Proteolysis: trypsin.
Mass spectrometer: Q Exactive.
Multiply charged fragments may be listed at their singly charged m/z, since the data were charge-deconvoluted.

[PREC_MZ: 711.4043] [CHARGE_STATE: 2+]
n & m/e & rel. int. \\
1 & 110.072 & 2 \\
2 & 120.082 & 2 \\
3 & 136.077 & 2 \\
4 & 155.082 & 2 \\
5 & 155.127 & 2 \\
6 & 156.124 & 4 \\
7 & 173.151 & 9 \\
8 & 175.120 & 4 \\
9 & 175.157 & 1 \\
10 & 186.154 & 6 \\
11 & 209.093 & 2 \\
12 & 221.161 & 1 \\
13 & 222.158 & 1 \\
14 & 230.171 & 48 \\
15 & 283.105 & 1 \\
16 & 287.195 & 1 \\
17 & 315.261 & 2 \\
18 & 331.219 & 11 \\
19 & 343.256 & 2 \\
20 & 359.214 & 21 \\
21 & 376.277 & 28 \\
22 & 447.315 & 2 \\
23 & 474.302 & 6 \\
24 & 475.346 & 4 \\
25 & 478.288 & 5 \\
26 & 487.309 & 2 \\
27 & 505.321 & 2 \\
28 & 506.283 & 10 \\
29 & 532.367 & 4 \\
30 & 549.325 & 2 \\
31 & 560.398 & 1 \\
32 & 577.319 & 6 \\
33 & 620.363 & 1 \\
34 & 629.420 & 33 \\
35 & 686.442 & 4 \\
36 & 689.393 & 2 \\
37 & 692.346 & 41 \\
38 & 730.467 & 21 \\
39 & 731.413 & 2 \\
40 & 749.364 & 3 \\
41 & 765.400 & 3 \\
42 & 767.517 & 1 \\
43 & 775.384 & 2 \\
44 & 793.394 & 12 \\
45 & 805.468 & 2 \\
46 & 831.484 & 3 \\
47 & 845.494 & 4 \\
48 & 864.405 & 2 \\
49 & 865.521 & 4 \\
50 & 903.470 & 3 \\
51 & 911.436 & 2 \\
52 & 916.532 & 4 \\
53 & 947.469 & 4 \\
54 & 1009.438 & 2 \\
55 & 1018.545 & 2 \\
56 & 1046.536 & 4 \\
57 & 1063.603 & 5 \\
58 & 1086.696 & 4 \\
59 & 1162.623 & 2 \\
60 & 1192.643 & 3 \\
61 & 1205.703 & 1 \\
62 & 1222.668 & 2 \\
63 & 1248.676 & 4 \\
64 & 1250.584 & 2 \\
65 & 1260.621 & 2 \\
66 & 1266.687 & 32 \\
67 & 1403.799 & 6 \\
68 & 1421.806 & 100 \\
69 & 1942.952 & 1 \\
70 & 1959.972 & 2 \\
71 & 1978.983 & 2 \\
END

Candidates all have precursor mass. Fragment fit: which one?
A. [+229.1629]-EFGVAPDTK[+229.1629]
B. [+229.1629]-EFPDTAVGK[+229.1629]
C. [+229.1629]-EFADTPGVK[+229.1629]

Pick C, [+229.1629]-EFADTPGVK[+229.1629]. Matched b and y fragment ions: 7 for A, 7 for B and 15 for C.

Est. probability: 99%
Peaks accounted for: 120.082: immonium F; 155.082: internal PG; 230.171: whole tag; 331.219: a1; 359.214: b1; 376.277: y1; 475.346: y2; 478.288: a2; 506.283: b2; 532.367: y3; 549.325: a3; 577.319: b3; 629.420: y4; 692.346: b4; 730.467: y5; 765.400: a5; 775.384: b5-H2O; 793.394: b5; 845.494: y6; 916.532: y7; 947.469: b7; 1018.545: a8; 1046.536: b8; 1063.603: y8; 1421.806: precursor